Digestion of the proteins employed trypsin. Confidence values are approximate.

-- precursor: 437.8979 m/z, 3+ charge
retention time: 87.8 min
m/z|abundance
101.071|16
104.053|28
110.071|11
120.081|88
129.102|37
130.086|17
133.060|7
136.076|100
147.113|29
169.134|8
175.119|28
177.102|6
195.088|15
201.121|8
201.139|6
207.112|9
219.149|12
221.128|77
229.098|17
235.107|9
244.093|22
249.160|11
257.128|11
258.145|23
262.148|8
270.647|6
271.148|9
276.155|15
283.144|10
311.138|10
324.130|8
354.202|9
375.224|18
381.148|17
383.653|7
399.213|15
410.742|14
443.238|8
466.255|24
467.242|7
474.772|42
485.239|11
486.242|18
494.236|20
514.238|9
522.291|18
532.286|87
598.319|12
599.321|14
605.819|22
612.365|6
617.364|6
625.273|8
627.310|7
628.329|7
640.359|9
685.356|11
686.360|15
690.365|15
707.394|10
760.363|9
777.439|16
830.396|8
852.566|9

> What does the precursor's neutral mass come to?
The neutral mass is 1310.672 Da, from (m/z − 1.00728) × 3.

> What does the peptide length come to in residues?
Residue count: 11.

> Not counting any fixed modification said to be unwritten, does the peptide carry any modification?
Nope.

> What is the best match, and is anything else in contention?
1. TFDQISAAFRR | 99%

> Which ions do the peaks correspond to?
101.071 (Q immonium), 120.081 (F immonium), 175.119 (y1), 221.128 (a2), 354.202 (y6++), 410.742 (y7++), 466.255 (y8-NH3++), 474.772 (y8++), 532.286 (y9++), 605.819 (y10++), 690.365 (y6-NH3), 707.394 (y6)

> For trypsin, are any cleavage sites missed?
1: after R10.

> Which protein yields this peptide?
Solute carrier family 2, facilitated glucose transporter member 4 (Slc2a4, P14142), residues 475 to 485.

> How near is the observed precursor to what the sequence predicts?
Against the calculated m/z of 437.8983, the error is -1.0 ppm.